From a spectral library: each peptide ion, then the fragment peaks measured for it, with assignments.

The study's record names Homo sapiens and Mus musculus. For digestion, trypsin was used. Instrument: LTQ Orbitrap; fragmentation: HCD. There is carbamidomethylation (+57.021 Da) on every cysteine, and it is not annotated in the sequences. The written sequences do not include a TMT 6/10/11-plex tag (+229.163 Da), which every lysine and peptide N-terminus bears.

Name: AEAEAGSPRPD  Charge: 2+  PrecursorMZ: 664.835
110.071 3
112.087 10 imm R-NH3
113.071 8
115.086 7
147.091 20
157.097 3 int SP-CO
173.149 4
176.159 3
178.347 5
183.076 4 int EA-H2O
185.092 5 int SP
186.153 7
188.159 7
188.166 4
195.112 3
201.086 12 int EA
209.139 3
212.139 31
214.082 3
230.170 70 cleaved tag
231.097 100 y2
237.134 85
254.161 16 int PR
255.145 8
272.123 7 int AEA
273.212 25 a1
299.171 3
301.207 30 b1
306.156 4
312.119 4 int EAE-H2O
324.166 12
327.130 3
330.129 4 int EAE
343.161 3
359.100 3
363.177 5
370.172 18 y3-NH3
376.275 5
383.156 4
397.183 3
402.255 20 a2
430.250 51 b2
441.257 3
452.225 3
467.224 20 y4-NH3
469.251 6
473.293 11 a3
484.251 28 y4
501.288 35 b3
535.793 14
549.791 20 b9++
553.272 4 y5-H2O
554.257 3 y5-NH3
558.796 4
571.283 6 y5
578.334 6
584.315 5
598.317 5 b10++
602.335 23 a4
607.322 19
628.304 12 y6
630.330 89 b4
635.311 4
649.830 4
655.830 8 p-H2O++
669.331 7
673.371 8 a5
681.331 3 y7-H2O
699.341 47 y7
701.367 38 b5
730.393 3 a6
758.388 71 b6
784.394 4
810.374 4 y8-H2O
815.410 4
817.426 39 a7
827.409 18 b7-H2O
828.383 10 y8
845.420 51 b7
869.409 3
881.411 3 y9-H2O
895.426 3
899.420 40 y9
912.442 26
940.447 5
941.489 6
959.500 14
1010.453 6 y10-H2O
1028.463 20 y10
1053.554 4
1055.511 8
1058.520 6
1081.547 6 b9-NH3
1099.500 21
1140.526 3
1152.526 5
1153.514 15
1156.523 11
1170.537 61
1173.546 39
Confidence: confident, 99%

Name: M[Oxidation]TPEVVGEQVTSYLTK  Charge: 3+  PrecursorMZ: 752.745
110.071 13
120.081 9
136.075 23 imm Y
141.066 4
157.097 7 int VG
159.076 9 int GE-CO
169.133 7
171.076 5
173.149 4
175.119 8
178.349 49
183.112 9 int VT-H2O
186.153 4
187.071 33 int GE
188.159 4
197.128 6
198.076 9
200.139 6
201.123 7 int VT
223.107 5
227.102 5 int PE
230.170 79 cleaved tag
240.097 13 int EQ-H2O
248.180 8
252.134 5
258.108 9 int EQ
285.107 7
286.139 9 int VGE
294.144 6
297.119 8 int GEQ-H2O
311.171 8
312.155 7
315.129 15 int GEQ
315.259 4
321.155 11
326.170 4 int PEV
334.139 5
339.166 6
343.254 6
352.677 5
359.212 11
376.275 91 y1
377.205 8 b1
386.259 5
402.211 12
414.198 8 int VGEQ
414.254 10 b2-CH4SO
419.156 4
420.223 5
433.297 4
437.166 14
451.745 8
459.312 6 y2-H2O
472.296 10
475.344 5
477.323 89 y2
478.252 22 b2
480.256 7
489.359 27
555.333 10
567.276 8
572.396 4 y3-H2O
573.343 24
588.427 8
590.406 56 y3
612.355 5
640.348 24 b4-CH4SO
644.380 5
669.448 19
676.385 5
685.479 47
692.416 8
702.400 11
704.346 63 b4
711.422 9
720.410 62
733.446 7
739.417 29 b5-CH4SO
775.419 13 a5
782.531 4
785.404 5 b5-H2O
803.414 100 b5
810.488 5
838.484 20 b6-CH4SO
840.499 24 y5
857.490 8
874.488 5 a6
895.507 12 b7-CH4SO
902.483 46 b6
923.539 4 y6-H2O
941.547 29 y6
959.504 19 b7
996.552 5
1024.548 13 b8-CH4SO
1040.557 8
1058.571 6
1088.547 20 b8
1152.606 6 b9-CH4SO
1153.608 6 b9-CH4SO isotope
1216.603 9 b9
Confidence: confident, 99%

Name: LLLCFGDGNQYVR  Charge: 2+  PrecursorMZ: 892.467
110.071 2
116.070 2
120.080 8 imm F
133.043 5 imm C(cam)
136.075 11 imm Y
142.097 2
158.092 6 y1-NH3
172.071 3 int GN
173.055 2 int GD
173.149 5
175.118 34 y1
175.156 3
178.347 11
186.152 6
188.159 6
188.165 2
226.081 3
227.175 2 int LL
229.166 3
229.186 2
230.170 100 cleaved tag
235.143 5 int YV-CO
243.108 3 int NQ
248.180 3
257.160 7 y2-NH3
263.138 3 int YV
264.134 2 int QY-CO
274.120 4 int LC
274.187 4 y2
280.111 6 int CF-CO
283.103 3
287.098 2 int DGN
292.128 2 int QY
300.130 7 int GNQ
308.106 4 int CF
315.259 38 a1
320.123 3 int FGD
342.270 4
343.254 63 b1
344.121 3 int GDGN
365.127 3 int CFG
376.276 4
387.205 4 int LLC
401.145 3
406.171 2 int NQY
418.172 3
420.223 6 y3-NH3
428.343 9 a2
437.250 6 y3
446.166 3
455.152 2
455.354 2
456.338 49 b2
463.193 5 int GNQY
472.178 2
474.161 2
480.154 6 int CFGD
491.188 2
541.427 5 a3
548.282 3 y4-NH3
565.308 4 y4
569.422 28 b3
602.219 2
619.246 2
638.443 9
651.217 3
662.325 6 y5-NH3
679.351 2 y5
701.457 10 a4
719.346 4 y6-NH3
729.452 25 b4
736.372 90 y6
755.460 2
762.250 2
785.512 2
834.373 3 y7-NH3
848.526 5 a5
851.398 3 y7
876.520 8 b5
908.420 10 y8
933.543 6 b6
1038.463 2 y9-NH3
1048.569 17 b7
1055.489 11 y9
1105.591 5 b8
1191.639 2 a9
1198.491 3 y10-NH3
1215.519 19 y10
1219.632 9 b9
1236.658 2
1328.603 18 y11
1347.691 4 b10
1441.686 18 y12
1554.770 6
1608.782 2
1611.793 3
1625.807 9
1626.807 11
1628.817 9
1629.814 14
Confidence: confident, 99%

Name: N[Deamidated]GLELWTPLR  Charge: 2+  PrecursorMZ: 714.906
110.071 34
112.076 6
120.081 38
136.075 42
155.081 8
158.092 7 y1-NH3
159.091 21 imm W
170.081 9
173.149 6
175.107 19
175.119 41 y1
176.159 6
178.347 16
179.081 10
181.097 23
183.149 13
185.092 6
186.087 7
186.153 6
188.159 8
195.076 5
197.128 6
198.076 19
199.107 6
201.123 5
209.092 10
211.144 10
212.102 10
213.086 14
215.102 11
215.138 5
227.102 5
230.113 7
230.170 100 cleaved tag
240.097 7
241.081 10
248.180 43
249.123 6
259.092 6
273.212 15
288.191 5
300.155 6 int GLE
315.259 5
322.187 14
324.118 5
326.134 22
328.113 7
343.254 8
345.197 61 b1
368.229 29 y3-NH3
376.275 62
377.238 6
385.255 14 y3
393.140 6
433.297 15
469.276 5 y4-NH3
471.275 6
473.328 10
487.307 7 a3
490.322 6
491.302 13
507.315 7
515.303 9 b3
526.749 7
528.297 7
546.381 7
604.385 10
616.351 6 a4
617.417 6
628.358 6
644.346 29 b4
656.355 13
665.305 7
672.381 6 y5
692.891 5
703.395 6
721.407 15
729.435 7 a5
733.428 6
757.429 29 b5
785.464 14 y6
841.433 8
852.446 7
881.372 6
891.401 10
898.455 5
915.511 12 a6
943.508 15 b6
1000.528 5
1026.522 9
1040.586 12
1044.557 7 b7
1084.612 81 y9
1153.633 6
1173.579 6
1199.638 10
1253.647 6
1270.673 24
1273.687 9
1274.682 14
Confidence: confident, 99%

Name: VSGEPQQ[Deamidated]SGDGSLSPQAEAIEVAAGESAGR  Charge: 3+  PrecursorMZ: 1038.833
110.071 20
115.086 13
120.081 6
133.043 10
136.075 7
158.092 7 y1-NH3
175.118 24 y1
176.159 6
178.347 52
178.354 10
188.159 6
198.123 9
201.087 6
215.113 5 y2-NH3
226.118 51
230.170 91 cleaved tag
232.140 6 y2
239.113 6
248.180 11
251.150 6
258.144 5 int GSL
267.108 16
297.155 18 int PQA
301.243 11 a1
303.177 5 y3
315.259 8
329.238 19 b1
343.254 11
344.213 8
355.160 11 int EPQ
357.122 39
365.145 6
376.275 38
379.197 12
380.192 5
390.209 21 y4
413.214 18
416.270 12 b2
426.198 17 int PQAE
470.206 16
471.313 9
472.316 9
473.291 12 b3
489.359 9
497.235 9 int PQAEA
507.277 8
559.348 5
562.354 10
574.339 20 a4
576.272 14 y6
602.333 100 b4
608.324 13
609.327 17
647.309 16 y7
694.417 6
699.387 5 b5
704.399 6
718.346 24 y8
721.408 12
722.410 30
759.419 5
760.421 17
761.423 23
799.450 7 a6
817.414 18 y9
827.444 20 b6
834.491 8
835.494 33
846.512 6
874.507 12
895.521 5
928.493 5 a7
934.564 14
946.457 23 y10
956.487 19 b7
996.569 16
1021.575 5
1022.557 18
1043.517 7 b8
1059.540 14 y11
1130.578 16 y12
1131.579 17 y12 isotope
1148.615 6
1215.565 11 b10
1216.568 14 b10 isotope
1259.618 7 y13
1260.620 10 y13 isotope
1330.652 8 y14
1331.652 15
1341.607 10 b12-H2O
1359.615 8 b12
1360.623 10 b12 isotope
1472.699 5 b13
1473.702 5 b13 isotope
1542.725 6
1555.763 16 y16
1556.768 30 y16 isotope
1559.731 5 b14
1560.735 6 b14 isotope
1643.800 9
Confidence: confident, 98%